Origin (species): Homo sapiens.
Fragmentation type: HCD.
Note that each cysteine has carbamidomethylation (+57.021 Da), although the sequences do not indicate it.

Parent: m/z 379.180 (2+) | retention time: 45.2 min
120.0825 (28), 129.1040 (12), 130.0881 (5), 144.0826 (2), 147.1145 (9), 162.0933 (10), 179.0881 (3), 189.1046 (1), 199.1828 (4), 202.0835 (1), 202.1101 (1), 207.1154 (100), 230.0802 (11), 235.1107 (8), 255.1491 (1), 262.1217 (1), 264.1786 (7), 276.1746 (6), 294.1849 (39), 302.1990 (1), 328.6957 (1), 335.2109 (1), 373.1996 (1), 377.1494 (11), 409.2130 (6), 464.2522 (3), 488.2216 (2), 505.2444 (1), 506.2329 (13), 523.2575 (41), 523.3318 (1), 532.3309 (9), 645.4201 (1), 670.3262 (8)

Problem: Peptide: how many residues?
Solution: Residues: 6.

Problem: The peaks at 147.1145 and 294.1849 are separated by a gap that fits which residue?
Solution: Observed difference: 147.0704. Matching residue: phenylalanine (F). Residue mass: 147.0684.

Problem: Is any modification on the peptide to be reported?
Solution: Negative.

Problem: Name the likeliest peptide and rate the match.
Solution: SFNDFK
Posterior probability: 99%

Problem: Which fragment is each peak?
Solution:
mz,ion
120.0825,imm(F)
129.1040,y1-H2O
130.0881,y1-NH3
147.1145,y1
202.0835,ND-CO internal
207.1154,a2
230.0802,ND internal
235.1107,b2
262.1217,FN internal
276.1746,y2-H2O
294.1849,y2
377.1494,FND internal
409.2130,y3
505.2444,y4-H2O
506.2329,y4-NH3
523.2575,y4
670.3262,y5

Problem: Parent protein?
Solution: Adenylate cyclase type 2 (ADCY2, Q08462), residues 991 to 996; it is shared, with other genes numbering 1.